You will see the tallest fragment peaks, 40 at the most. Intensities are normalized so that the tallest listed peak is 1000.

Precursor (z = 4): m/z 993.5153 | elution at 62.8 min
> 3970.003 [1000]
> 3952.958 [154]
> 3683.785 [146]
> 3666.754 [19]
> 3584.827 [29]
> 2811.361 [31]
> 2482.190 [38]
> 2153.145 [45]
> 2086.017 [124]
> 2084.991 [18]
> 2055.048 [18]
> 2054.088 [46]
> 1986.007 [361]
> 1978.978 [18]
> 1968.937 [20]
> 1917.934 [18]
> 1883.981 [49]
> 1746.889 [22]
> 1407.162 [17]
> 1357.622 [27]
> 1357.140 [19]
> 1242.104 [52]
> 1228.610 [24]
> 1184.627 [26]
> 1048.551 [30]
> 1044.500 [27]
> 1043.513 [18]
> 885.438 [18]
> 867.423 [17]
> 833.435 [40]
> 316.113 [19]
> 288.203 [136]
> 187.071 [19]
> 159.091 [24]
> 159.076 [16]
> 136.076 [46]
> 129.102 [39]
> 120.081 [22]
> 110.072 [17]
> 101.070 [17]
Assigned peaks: 101.070 [imm Q] | 110.072 [imm H] | 136.076 [imm Y] | 159.076 [a2] | 187.071 [b2] | 288.203 [y2] | 316.113 [b3] | 833.435 [y7] | 1048.551 [y9] | 1228.610 [b33^3+] | 1746.889 [y15] | 1883.981 [y16] | 1917.934 [b17] | 1986.007 [precursor^2+] | 2054.088 [y18] | 2153.145 [y19] | 3584.827 [y31] | 3666.754 [b33-NH3] | 3683.785 [b33]
Proposed sequence: DAEATYLARIEELNTQVAVHSEQIQISKTEVTDLR (probable, 90%)
Modified residues: none; Elemental formula: C170H280N48O61; Theoretical neutral mass: 3970.0284 Da; Intensity explained: 39%; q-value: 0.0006; Species: Mus musculus; Order taken from the database: D1-A2, T5-Q16, A18-V19, S21-I26, S27-K28, T29-D33, L34-R35

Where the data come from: The analysed material came from Mus musculus. The proteins had been digested by trypsin. Mass spectrometer used: Q Exactive.